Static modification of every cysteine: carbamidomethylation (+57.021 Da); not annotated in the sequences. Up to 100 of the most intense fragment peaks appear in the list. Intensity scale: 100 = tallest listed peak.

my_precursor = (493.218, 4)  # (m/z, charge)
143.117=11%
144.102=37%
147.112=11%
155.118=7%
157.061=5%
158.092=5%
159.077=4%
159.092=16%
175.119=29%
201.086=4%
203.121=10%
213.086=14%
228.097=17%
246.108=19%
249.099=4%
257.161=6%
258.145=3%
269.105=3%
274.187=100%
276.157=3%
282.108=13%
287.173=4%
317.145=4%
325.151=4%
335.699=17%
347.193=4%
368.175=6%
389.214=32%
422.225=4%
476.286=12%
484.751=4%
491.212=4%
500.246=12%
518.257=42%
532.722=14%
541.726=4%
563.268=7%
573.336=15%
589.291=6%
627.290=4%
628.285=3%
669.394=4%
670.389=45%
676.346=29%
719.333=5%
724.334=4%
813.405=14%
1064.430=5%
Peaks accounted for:
175.119 → y1+
274.187 → y2+
389.214 → y3+
518.257 → y4+
589.291 → y5+
368.175 → b3+
541.726 → b9++
158.092 → y1-NH3+
257.161 → y2-NH3+
500.246 → y4-H2O+
1064.430 → b9-H2O+
532.722 → b9-H2O++
203.121 → a2+
159.077 → SA internal
201.086 → AE internal
213.086 → PD internal
269.105 → MH internal
Leading candidate: VMHTQCHSTPDSAEDVR
Estimated probability: 0.99
Modified residues: only the fixed ones
Molecular formula: C78H124N26O30S2
Monoisotopic mass: 1968.8418 Da
Matched intensity: 47%
Bond coverage: 7 of 16
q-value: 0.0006
Observed mass: 1968.843 Da

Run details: Protease used: trypsin. The spectra were recorded on Q Exactive Plus.